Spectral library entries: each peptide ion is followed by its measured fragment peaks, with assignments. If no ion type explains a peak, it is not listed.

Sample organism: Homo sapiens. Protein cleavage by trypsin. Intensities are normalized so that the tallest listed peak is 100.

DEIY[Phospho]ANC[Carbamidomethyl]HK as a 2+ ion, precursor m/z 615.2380
245.073 14 b2
284.170 5 y2
436.660 10 y6²⁺
444.201 6 y3
493.200 47 y7²⁺
533.172 4 b8-H2O²⁺
548.720 5 y8-H2O²⁺
558.243 6 y4
601.192 8 b4
606.231 10 p-H2O²⁺
606.720 11 p-NH3²⁺
607.224 14 p-NH3²⁺+i
629.283 57 y5
855.291 4 y6-NH3
872.312 100 y6
985.395 27 y7
Match confidence: near certain